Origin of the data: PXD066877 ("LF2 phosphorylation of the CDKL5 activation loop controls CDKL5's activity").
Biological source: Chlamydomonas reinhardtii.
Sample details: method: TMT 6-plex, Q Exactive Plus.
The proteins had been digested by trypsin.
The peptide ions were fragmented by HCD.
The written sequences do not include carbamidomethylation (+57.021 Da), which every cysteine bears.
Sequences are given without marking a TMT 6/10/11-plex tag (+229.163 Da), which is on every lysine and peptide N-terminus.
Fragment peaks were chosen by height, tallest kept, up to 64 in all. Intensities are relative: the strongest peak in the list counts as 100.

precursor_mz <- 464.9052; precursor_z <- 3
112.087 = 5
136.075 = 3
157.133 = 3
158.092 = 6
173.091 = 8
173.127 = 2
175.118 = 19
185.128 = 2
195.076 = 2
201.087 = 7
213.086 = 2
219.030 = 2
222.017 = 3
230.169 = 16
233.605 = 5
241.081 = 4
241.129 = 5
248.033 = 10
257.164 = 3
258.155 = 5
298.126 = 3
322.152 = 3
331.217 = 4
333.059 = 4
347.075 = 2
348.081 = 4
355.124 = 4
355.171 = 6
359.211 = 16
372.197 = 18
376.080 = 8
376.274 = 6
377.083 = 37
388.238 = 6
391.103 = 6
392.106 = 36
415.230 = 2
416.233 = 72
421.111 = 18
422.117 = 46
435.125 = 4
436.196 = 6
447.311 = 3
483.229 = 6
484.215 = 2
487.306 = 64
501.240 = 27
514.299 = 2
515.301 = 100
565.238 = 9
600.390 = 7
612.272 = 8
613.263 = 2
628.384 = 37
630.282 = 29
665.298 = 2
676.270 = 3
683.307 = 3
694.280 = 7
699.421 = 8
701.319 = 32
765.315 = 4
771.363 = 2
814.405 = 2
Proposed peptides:
* EGVLAEENM[Oxidation]R - very high, 99%
Modified residues: oxidation on M9
Formula: C54[13C]4H98N15[15N]O21S
Calculated mass: 1391.6918 Da
Mass error: +1.4 ppm
Share of listed intensity explained: 67%
Bond coverage: 9 of 9
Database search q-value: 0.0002
Protein: Elongation factor Tu, chloroplastic (CHLRE_12g516200v5, A8JHX9)
Residues: 676-685
Organism: Chlamydomonas reinhardtii
Ion assignments:
112.087 = 5 [R-NH3 immonium]
136.075 = 3 [?]
157.133 = 3 [int. LA-CO]
158.092 = 6 [y1-NH3+]
173.091 = 8 [int. AE-CO]
173.127 = 2 [?]
175.118 = 19 [y1+]
185.128 = 2 [int. LA]
195.076 = 2 [?]
201.087 = 7 [int. AE]
213.086 = 2 [?]
219.030 = 2 [?]
222.017 = 3 [?]
230.169 = 16 [intact tag]
233.605 = 5 [?]
241.081 = 4 [?]
241.129 = 5 [?]
248.033 = 10 [?]
257.164 = 3 [?]
258.155 = 5 [y2-CH4SO+]
298.126 = 3 [?]
322.152 = 3 [y2+]
331.217 = 4 [a1+]
333.059 = 4 [?]
347.075 = 2 [?]
348.081 = 4 [?]
355.124 = 4 [?]
355.171 = 6 [?]
359.211 = 16 [b1+]
372.197 = 18 [y3-CH4SO+]
376.080 = 8 [?]
376.274 = 6 [?]
377.083 = 37 [?]
388.238 = 6 [a2+]
391.103 = 6 [?]
392.106 = 36 [?]
415.230 = 2 [?]
416.233 = 72 [b2+]
421.111 = 18 [?]
422.117 = 46 [?]
435.125 = 4 [?]
436.196 = 6 [y3+]
447.311 = 3 [?]
483.229 = 6 [?]
484.215 = 2 [?]
487.306 = 64 [a3+]
501.240 = 27 [y4-CH4SO+]
514.299 = 2 [?]
515.301 = 100 [b3+]
565.238 = 9 [y4+]
600.390 = 7 [a4+]
612.272 = 8 [?]
613.263 = 2 [?]
628.384 = 37 [b4+]
630.282 = 29 [y5-CH4SO+]
665.298 = 2 [?]
676.270 = 3 [y5-H2O+]
683.307 = 3 [?]
694.280 = 7 [y5+]
699.421 = 8 [b5+]
701.319 = 32 [y6-CH4SO+]
765.315 = 4 [y6+]
771.363 = 2 [?]
814.405 = 2 [y7-CH4SO+]